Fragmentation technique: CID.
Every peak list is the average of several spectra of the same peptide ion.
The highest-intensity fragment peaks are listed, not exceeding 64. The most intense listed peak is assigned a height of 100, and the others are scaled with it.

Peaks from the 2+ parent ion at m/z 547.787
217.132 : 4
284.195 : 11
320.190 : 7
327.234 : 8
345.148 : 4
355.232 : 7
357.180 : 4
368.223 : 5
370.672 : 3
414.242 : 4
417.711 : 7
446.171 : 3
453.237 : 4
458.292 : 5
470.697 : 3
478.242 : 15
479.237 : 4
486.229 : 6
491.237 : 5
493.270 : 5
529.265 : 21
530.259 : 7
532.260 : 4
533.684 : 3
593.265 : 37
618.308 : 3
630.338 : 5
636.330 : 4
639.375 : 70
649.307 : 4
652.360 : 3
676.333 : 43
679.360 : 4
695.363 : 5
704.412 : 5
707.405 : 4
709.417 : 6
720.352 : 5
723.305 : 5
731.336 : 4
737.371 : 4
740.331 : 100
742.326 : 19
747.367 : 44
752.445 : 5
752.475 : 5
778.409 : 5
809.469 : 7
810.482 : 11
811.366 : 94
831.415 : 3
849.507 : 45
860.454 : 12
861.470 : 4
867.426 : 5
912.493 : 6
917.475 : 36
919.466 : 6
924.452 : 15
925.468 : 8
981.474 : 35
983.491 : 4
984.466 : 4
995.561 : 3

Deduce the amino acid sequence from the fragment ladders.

Precursor neutral mass is 1093.559 Da (m/z 547.787, charge state 2+).

y ions read from the C-terminal end; the starting point is water plus a proton (19.018):
y(n) 478.242: +459.224 = an unresolved gap
y(n) 593.265: +115.023 = D
y(n) 740.331: +147.066 = F
y(n) 811.366: +71.035 = A
y(n) 924.452: +113.086 = L/I
y(n) 981.474: +57.022 = G
Spacing between the final y ion and MH+: 113.09 = L/I

b fragments, read from the N-terminus, starting with one proton (1.007):
b(n) 284.195: +283.188 = an unresolved gap
b(n) 355.232: +71.037 = A

Sequence with mass gaps: LGLAFD[459.224 Da]. Any L could be I.

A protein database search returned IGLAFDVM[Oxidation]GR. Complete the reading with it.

459.224: VM[Oxidation]GR, 459.226 by calculation
The peptide's calculated mass is 1093.559 Da.

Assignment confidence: 99%
Peak annotations: 740.331 [y6+], 811.366 [y7+], 747.367 [y7-CH4SO+], 676.333 [y6-CH4SO+], 593.265 [y5+], 917.475 [y9-CH4SO+], 981.474 [y9+], 529.265 [y5-CH4SO+], 924.452 [y8+], 478.242 [y4+], 860.454 [y8-CH4SO+], 284.195 [b3+], 327.234 [a4+], 925.468 [y8+ M+1], 530.259 [y5-CH4SO+ M+1], 355.232 [b4+], 491.237 [y9++], 723.305 [y6-NH3+], 861.470 [y8-CH4SO+ M+1], 414.242 [y4-CH4SO+], 479.237 [y4+ M+1], 370.672 [y6++]